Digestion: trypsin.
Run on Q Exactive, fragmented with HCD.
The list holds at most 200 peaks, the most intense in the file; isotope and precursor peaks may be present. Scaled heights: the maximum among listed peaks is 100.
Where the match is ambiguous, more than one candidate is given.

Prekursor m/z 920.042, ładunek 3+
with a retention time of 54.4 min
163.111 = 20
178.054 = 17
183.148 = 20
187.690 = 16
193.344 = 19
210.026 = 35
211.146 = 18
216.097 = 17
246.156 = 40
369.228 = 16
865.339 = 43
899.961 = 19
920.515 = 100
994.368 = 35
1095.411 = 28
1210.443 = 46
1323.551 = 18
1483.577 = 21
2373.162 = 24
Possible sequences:
#1 NQETTSSDMPLAC[Carbamidomethyl]LDTEMEDDEAR - strong, 90%
Mods: carbamidomethylation on C13; Explained intensity: 48%; Cleavages seen: 7 of 23; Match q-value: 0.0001; Precursor neutral mass: 2757.104 Da
Fragment matches:
183.15 PL-CO internal
211.15 PL internal
246.16 y2
865.34 y7
994.37 b9
1095.41 y9
1210.44 y10
1323.55 y11
1483.58 y12